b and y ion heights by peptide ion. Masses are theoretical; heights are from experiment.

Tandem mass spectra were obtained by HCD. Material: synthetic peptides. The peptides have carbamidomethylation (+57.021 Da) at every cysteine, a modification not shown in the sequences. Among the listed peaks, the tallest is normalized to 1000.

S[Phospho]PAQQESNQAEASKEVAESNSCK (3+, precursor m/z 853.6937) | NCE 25
1112.4928|1000 y20^2
1048.4635|590 y19^2
984.4342|340 y18^2
919.9129|230 y17^2
795.3301|130 y7
336.0955|110 b3
464.1541|90 b4
655.3063|80 y12^2
876.3969|70 y16^2
1023.4412|70 y9
592.2126|60 b5
724.2930|60 y6
755.3461|60 y14^2
1148.0114|60 y21^2
719.8276|50 y13^2
265.0584|40 b2
595.2504|40 y5
894.3986|40 y8
619.7877|30 y11^2
147.1128|20 y1

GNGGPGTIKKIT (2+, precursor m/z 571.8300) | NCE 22
512.3009|1000 b11^2
910.5105|160 b10
486.2979|110 y10^2
455.7589|80 b10^2
120.0655|70 y1
233.1496|70 y2
857.5455|70 y8
361.2445|60 y3
429.2764|50 y8^2
457.7871|40 y9^2
782.4155|40 b9
172.0717|20 b2
229.0931|20 b3
286.1146|20 b4
489.3395|20 y4

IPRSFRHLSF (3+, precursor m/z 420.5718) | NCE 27
573.8120|1000 y9^2
547.8145|440 b9^2
447.7565|390 b7^2
166.0863|380 y1
504.2985|310 b8^2
253.1183|160 y2
379.2270|60 b6^2
525.2856|30 y8^2
757.4468|30 b6

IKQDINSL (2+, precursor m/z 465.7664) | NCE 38
132.1019|1000 y1
219.1339|870 y2
485.2718|700 b4
242.1863|310 b2
370.2449|270 b3
598.3559|160 b5
817.4414|130 y7
712.3988|90 b6
243.1396|60 b4^2
799.4308|60 b7
356.7030|20 b6^2

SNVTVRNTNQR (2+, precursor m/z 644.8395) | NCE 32
202.0822|1000 b2
175.1190|470 y1
632.3110|300 y5
301.1506|230 b3
544.3020|210 y9^2
1114.5599|200 b10
402.1983|190 b4
657.3679|100 b6
986.5014|100 b9
444.2439|90 y7^2
518.2681|90 y4
303.1775|80 y2
872.4584|70 b8
1087.5967|70 y9

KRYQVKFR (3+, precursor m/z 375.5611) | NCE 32
175.1190|1000 y1
450.2823|750 y3
322.1874|690 y2
549.3508|250 y4
498.7905|170 y7^2
576.3253|130 b4
448.2667|120 b3
224.6370|90 b3^2
675.3937|60 b5
285.2033|40 b2
402.2480|30 b6^2
840.4727|30 y6

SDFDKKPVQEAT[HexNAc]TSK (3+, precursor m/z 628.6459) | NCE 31
841.4358|1000 y13^2
721.3515|100 b6
203.0663|70 b2
465.1616|70 b4
335.1925|40 y3
234.1448|30 y2
593.2566|30 b5
147.1128|20 y1
350.1347|20 b3
710.3567|20 y5
839.3993|10 y6
917.4727|10 b8

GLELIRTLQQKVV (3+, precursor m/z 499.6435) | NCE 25
663.9088|1000 y11^2
599.3875|520 y10^2
171.1128|330 b2
542.8455|280 y9^2
300.1554|150 b3
486.3035|90 y8^2
118.0863|60 y1
601.3668|50 y5
690.4221|40 b12^2
217.1547|30 y2
345.2496|30 y3
413.2395|30 b4
473.3082|30 y4
783.4723|20 b7
896.5564|10 b8

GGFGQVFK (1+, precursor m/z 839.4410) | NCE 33
294.1812|1000 y2
447.1987|950 b5
393.2496|870 y3
319.1401|710 b4
546.2671|700 b6
262.1186|590 b3
578.3297|400 y5
147.1128|380 y1
521.3082|170 y4
693.3355|160 b7
725.3981|160 y6

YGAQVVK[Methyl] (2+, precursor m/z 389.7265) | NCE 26
615.3824|1000 y6
558.3610|280 y5
221.0921|180 b2
487.3239|110 y4
161.1284|90 y1
260.1969|80 y2
359.2653|80 y3
292.1292|30 b3
420.1878|10 b4